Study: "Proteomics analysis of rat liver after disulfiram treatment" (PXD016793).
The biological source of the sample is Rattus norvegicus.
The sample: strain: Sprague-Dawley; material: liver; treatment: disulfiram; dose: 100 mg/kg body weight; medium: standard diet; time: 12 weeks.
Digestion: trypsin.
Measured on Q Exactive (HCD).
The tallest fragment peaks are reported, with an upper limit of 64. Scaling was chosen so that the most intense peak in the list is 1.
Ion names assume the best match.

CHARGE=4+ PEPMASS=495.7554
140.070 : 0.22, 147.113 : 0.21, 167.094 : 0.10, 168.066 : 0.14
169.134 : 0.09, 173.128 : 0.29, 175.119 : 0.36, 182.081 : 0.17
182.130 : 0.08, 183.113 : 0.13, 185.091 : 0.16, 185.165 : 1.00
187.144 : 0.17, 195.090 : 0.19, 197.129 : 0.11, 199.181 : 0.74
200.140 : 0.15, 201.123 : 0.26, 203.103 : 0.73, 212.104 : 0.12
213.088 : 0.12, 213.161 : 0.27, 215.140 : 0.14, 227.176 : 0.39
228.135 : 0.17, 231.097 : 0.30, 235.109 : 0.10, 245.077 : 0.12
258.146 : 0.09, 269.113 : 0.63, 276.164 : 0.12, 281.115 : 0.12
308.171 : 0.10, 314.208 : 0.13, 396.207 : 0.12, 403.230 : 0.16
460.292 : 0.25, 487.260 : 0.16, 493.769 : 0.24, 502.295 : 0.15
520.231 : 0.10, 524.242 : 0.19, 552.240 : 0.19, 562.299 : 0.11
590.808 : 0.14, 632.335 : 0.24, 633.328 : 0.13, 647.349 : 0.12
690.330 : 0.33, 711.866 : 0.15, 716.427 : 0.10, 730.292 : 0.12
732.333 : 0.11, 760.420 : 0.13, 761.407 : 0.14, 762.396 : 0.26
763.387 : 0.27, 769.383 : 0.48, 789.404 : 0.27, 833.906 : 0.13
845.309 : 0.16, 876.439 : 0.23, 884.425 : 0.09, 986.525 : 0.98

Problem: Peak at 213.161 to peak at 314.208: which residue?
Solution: Here the gap is 101.047, a match for threonine (T) with its residue mass of 101.048.

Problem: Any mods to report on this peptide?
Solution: Negative.

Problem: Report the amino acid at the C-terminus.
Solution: The residue is arginine (R).

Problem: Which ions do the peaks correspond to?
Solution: y1 = 175.119 | y2 = 276.164 | y4 = 460.292 | y6 = 632.335 | y7 = 760.420 | y9 = 986.525 | y9^2 = 493.769 | y10^2 = 562.299 | y11^2 = 590.808 | y12^2 = 647.349 | y13^2 = 711.866 | y14^2 = 769.383 | y15^2 = 833.906 | y16^2 = 884.425 | b2 = 213.161 | b3 = 314.208 | a2 = 185.165 | internal LGH = 308.171

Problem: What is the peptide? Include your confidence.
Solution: VLTEDELGHPEKGDAITR
Assignment confidence: 99%

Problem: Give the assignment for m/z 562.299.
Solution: The ion at m/z 562.299 is y10^2, corresponding to the last 10 residues (HPEKGDAITR), charge 2+.

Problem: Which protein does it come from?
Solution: Farnesyl pyrophosphate synthase (Fdps, P05369), residues 27 to 44 (not unique: other genes encoding it, 1).